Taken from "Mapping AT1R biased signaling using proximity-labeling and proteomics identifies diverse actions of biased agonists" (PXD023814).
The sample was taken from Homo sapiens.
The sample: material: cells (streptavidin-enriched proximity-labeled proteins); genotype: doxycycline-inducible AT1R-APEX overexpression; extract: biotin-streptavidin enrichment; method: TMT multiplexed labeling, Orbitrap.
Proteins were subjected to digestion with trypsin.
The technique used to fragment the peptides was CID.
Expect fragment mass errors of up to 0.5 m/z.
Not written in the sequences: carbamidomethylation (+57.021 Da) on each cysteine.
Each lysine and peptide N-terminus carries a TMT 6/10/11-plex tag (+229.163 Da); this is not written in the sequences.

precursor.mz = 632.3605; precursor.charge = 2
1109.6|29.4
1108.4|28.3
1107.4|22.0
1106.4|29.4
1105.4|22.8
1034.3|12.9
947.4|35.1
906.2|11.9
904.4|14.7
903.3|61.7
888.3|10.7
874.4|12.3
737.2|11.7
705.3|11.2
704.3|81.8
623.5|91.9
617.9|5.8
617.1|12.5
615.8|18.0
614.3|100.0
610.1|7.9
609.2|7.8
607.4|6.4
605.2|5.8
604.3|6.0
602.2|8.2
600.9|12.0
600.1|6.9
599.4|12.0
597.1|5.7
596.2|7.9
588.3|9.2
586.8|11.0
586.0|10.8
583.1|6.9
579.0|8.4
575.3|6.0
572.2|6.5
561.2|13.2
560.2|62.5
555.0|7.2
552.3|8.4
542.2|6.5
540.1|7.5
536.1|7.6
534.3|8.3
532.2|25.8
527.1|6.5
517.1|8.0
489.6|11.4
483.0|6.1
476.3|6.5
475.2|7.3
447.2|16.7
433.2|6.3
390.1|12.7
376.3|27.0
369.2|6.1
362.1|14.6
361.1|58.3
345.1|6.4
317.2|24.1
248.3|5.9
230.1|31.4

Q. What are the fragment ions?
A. 376.3 = y_1 +K | 433.2 = y_2 +G | 607.4 = y_4 +SS | 704.3 = y_5 +P | 874.4 = y_7 +GL | 390.1 = b_1 +C | 447.2 = b_2 +G | 560.2 = b_3 +L | 888.3 = b_7 | 542.2 = b_3-18 | 532.2 = a_3 | 623.5 = p-18^2 | 561.2 = b_3 isotope | 705.3 = y_5 isotope

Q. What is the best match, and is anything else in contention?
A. CGLPSSGK
Confidence: confident

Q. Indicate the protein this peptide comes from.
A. Kinesin-like protein KIF1C (KIF1C, O43896), residues 711 to 718 (other genes whose proteins hold it: 1).

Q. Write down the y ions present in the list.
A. y1, y2, y4, y5 and y7.